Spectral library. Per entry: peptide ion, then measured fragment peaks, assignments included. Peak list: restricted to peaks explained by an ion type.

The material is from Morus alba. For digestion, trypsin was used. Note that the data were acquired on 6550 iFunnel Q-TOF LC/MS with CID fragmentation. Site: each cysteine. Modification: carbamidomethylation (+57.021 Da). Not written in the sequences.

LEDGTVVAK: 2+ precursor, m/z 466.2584
-----
86.095 <73.6> <imm(L/I)>
147.114 <7.3> <y1>
215.139 <57.1> <a2>
218.150 <4.6> <y2>
243.133 <100.0> <b2>
317.215 <7.1> <y3>
357.215 <4.3> <int GTVV>
457.252 <5.4> <prec-H2O++>
574.358 <6.0> <y6>
671.365 <6.7> <y7-H2O>
689.382 <55.2> <y7>
767.384 <4.9> <b8-H2O>
818.424 <13.8> <y8>
-----
Probability: 99%